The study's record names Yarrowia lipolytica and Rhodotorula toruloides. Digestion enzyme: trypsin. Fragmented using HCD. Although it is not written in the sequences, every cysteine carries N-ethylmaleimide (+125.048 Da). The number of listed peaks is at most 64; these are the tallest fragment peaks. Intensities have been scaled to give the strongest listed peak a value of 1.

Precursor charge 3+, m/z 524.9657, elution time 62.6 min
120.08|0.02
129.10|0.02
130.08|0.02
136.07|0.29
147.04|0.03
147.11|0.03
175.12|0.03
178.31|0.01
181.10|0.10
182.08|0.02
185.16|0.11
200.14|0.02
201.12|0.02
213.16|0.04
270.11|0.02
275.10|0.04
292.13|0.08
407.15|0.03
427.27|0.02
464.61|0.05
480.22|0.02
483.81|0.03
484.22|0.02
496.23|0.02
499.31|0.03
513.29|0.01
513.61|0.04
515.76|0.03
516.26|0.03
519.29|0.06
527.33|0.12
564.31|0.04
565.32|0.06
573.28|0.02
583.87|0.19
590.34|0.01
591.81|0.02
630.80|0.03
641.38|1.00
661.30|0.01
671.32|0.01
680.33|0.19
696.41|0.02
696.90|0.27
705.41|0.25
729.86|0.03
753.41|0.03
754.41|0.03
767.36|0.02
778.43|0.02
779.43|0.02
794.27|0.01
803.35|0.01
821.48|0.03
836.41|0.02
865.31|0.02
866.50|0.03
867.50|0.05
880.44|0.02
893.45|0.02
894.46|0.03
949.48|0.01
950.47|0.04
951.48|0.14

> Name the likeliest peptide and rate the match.
YQDLSLQILPARR
Confidence: 99%
Lower-ranked matches: none in contention

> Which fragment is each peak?
y1 175.12
y4 499.31
y7²⁺ 427.27
y8²⁺ 483.81
y9²⁺ 527.33
y10²⁺ 583.87
y11²⁺ 641.38
y12²⁺ 705.41
b2 292.13
b3 407.15
y12-H2O²⁺ 696.41
y12-NH3²⁺ 696.90
b2-NH3 275.10
precursor-NH3³⁺ 519.29
internal LS 201.12
imm. Y 136.07

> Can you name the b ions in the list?
b2 and b3.

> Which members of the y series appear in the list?
y1, y4, y7, y8, y9, y10, y11 and y12.